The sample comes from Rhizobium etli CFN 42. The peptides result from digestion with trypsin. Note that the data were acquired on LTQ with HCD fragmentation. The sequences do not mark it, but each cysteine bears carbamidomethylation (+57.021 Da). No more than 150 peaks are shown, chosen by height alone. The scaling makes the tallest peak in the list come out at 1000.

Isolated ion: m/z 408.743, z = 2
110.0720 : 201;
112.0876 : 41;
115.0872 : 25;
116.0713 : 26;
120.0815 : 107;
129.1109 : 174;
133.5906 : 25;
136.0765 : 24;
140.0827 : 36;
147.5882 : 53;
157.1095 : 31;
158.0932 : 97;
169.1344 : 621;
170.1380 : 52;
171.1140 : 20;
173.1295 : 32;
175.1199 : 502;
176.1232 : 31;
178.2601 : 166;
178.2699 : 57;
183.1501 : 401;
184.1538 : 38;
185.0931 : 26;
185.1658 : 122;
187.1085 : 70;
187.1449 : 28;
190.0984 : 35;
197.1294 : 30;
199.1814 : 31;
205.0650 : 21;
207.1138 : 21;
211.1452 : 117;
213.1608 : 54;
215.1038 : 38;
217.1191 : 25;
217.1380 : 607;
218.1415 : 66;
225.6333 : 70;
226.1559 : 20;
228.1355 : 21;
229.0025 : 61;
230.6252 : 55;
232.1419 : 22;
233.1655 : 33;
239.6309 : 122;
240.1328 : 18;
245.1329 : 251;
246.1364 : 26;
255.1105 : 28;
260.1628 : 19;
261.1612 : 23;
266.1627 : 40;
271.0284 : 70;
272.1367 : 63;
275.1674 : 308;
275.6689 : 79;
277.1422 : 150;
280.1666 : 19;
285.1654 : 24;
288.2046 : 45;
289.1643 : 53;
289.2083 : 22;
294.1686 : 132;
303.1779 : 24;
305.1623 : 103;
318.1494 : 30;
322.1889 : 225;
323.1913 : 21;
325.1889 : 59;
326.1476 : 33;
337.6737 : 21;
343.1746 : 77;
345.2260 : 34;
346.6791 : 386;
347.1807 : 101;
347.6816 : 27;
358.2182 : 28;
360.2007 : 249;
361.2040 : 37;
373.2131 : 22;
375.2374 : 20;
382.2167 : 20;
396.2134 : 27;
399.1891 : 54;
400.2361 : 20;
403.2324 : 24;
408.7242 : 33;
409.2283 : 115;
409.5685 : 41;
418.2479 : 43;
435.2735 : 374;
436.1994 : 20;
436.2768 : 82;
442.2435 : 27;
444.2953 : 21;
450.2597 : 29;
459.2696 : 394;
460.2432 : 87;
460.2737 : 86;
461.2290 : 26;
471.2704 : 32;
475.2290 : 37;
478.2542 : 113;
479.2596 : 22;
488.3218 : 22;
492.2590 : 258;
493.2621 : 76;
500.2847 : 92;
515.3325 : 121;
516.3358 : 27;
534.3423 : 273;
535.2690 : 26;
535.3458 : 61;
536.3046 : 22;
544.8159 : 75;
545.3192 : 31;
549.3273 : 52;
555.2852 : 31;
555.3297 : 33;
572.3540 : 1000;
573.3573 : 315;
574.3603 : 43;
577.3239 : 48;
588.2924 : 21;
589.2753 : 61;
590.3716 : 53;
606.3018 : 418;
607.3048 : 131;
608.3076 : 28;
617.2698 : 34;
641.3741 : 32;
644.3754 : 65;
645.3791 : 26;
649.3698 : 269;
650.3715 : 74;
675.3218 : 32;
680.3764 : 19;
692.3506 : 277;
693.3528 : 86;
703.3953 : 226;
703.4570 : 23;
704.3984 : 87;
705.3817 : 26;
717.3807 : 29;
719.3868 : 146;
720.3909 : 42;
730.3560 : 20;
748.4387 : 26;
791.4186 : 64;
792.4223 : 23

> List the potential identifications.
LMLVANR [99%]

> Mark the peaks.
R-NH3 immonium: 112.09
y1-H2O: 157.11
y1-NH3: 158.09
y1: 175.12
y1 isotope: 176.12
a2: 217.14
a2 isotope: 218.14
b2: 245.13
b2 isotope: 246.14
y2-NH3: 272.14
y2: 289.16
y3-NH3: 343.17
b3: 358.22
y3: 360.20
y3 isotope: 361.20
y4-NH3: 442.24
y4: 459.27
y4 isotope: 460.27
y5-NH3: 555.33
y5: 572.35
y5 isotope: 573.36
y5 2nd isotope: 574.36
y6: 703.40
y6 isotope: 704.40

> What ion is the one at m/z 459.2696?
mz=459.2696; ion=y4; description=the last 4 residues (VANR), charge 1+

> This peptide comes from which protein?
Probable rRNA (Guanine-N2-)-methyltransferase, small subunit protein (RHE_CH00110, Q2KE01), residues 301 to 307.

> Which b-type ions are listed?
b2 and b3.

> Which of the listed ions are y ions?
y1, y2, y3, y4, y5 and y6.